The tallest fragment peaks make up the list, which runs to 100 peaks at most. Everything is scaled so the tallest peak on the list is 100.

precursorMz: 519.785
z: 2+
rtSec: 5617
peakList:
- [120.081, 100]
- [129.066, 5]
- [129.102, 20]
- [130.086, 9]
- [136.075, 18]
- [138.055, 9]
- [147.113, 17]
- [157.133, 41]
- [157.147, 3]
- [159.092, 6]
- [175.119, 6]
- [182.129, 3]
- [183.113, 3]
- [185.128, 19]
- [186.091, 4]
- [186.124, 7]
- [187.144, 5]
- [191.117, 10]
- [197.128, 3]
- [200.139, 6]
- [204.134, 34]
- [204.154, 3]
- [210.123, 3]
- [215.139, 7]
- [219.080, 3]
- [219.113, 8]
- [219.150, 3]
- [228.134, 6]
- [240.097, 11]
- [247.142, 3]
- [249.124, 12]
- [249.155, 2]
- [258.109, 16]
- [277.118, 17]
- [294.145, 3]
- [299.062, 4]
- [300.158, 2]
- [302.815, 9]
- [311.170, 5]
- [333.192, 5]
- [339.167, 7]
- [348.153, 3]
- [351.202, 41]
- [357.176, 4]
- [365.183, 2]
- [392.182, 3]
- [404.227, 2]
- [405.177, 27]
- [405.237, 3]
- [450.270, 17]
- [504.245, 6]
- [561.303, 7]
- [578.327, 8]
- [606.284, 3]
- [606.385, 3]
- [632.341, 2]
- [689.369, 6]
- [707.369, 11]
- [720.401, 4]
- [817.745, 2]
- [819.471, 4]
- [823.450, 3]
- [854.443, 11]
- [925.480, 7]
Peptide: LAFEQVFGK
How sure: confident
Modifications: none | Calculated mass: 1037.5546 Da | Intensity explained: 79% | Bonds covered: 8 of 8 | Measured neutral mass: 1037.555 Da
Fragment ions: 120.081 is imm F, 129.102 is y1-H2O, 130.086 is y1-NH3, 147.113 is y1, 157.133 is a2, 185.128 is b2, 186.124 is y2-H2O, 191.117 is int. AF-CO, 200.139 is int. QV-CO, 204.134 is y2, 219.113 is int. AF, 219.150 is int. VF-CO, 228.134 is int. QV, 240.097 is int. EQ-H2O, 247.142 is int. VF, 249.124 is int. FE-CO, 258.109 is int. EQ, 277.118 is int. FE, 333.192 is y3-H2O, 339.167 is int. EQV-H2O, 348.153 is int. AFE, 351.202 is y3, 357.176 is int. EQV, 405.177 is int. FEQ, 450.270 is y4, 504.245 is int. FEQV, 561.303 is y5-NH3, 578.327 is y5, 689.369 is y6-H2O, 707.369 is y6, 854.443 is y7, 925.480 is y8

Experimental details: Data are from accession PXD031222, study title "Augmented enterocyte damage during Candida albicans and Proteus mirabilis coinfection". Organisms in this study: Candida albicans and Proteus mirabilis HI4320. The sample: strain: HI4320; medium: KBM cell culture medium; treatment: none (unconditioned medium); time: 5 h. For digestion, trypsin was used. Data were collected on Q Exactive HF.